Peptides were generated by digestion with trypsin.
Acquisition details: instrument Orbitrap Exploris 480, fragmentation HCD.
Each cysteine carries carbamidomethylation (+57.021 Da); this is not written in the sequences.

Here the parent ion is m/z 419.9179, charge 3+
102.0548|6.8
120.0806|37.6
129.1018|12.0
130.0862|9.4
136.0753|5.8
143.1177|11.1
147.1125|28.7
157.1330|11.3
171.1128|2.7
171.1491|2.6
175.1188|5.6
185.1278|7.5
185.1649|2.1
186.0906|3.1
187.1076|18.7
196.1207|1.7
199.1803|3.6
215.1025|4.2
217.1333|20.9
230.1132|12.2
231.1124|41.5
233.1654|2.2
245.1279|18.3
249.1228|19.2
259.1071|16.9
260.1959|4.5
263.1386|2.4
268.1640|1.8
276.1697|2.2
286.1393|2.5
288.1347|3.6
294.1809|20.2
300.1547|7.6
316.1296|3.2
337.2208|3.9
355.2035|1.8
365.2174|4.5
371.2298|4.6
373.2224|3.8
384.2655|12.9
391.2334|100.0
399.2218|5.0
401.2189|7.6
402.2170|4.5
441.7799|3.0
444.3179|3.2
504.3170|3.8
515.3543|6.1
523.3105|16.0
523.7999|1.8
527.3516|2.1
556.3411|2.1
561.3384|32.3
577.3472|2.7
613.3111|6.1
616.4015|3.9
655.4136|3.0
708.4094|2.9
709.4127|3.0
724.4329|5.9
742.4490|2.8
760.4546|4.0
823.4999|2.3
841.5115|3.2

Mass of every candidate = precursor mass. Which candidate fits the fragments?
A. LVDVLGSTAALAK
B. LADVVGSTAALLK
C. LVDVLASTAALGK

Select B (LADVVGSTAALLK). Number of matched b and y ions: 1 for A, 9 for B and 1 for C.

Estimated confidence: 0.99
What each peak is:
129.1018	y1-H2O
130.0862	y1-NH3
147.1125	y1
157.1330	a2
185.1278	b2
260.1959	y2
300.1547	b3
371.2298	a4
399.2218	b4
444.3179	y4
515.3543	y5
616.4015	y6
742.4490	y8-H2O
760.4546	y8
841.5115	y9-H2O
Probable second peptide in the scan: EFGLPFK (2+, m/z 419.23): y2 294.1809, y3 391.2334, y4 504.3170, y5 561.3384, y6 708.4094